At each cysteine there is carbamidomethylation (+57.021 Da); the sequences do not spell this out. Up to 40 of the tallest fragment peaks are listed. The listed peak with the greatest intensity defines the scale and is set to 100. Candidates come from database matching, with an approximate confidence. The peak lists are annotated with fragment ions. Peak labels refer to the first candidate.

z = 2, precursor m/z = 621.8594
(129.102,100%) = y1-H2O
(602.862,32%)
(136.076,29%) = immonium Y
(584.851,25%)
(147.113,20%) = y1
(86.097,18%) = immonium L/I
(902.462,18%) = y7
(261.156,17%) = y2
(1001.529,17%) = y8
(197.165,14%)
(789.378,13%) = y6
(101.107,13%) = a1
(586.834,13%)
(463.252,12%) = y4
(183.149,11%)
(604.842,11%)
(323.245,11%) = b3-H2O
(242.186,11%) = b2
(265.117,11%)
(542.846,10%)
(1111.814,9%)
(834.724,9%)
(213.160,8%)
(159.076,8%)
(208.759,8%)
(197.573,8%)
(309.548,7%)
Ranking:
1. KLVLYYTTNK (confidence 99%)
Chemical formula: C59H95N13O16 | Error: +1.8 ppm | Matched intensity: 60%

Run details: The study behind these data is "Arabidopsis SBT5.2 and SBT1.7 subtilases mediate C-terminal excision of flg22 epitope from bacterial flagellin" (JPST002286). Sample conditions: organism: Arabidopsis thaliana; strain: Columbia; material: native 2D gel piece of submerged culture medium; genotype: wild type; medium: B5 liquid medium with 1% sucrose; extract: in-gel Lys-C/trypsin digest. Proteolysis was carried out with trypsin. How were the spectra acquired? On Q Exactive, using HCD.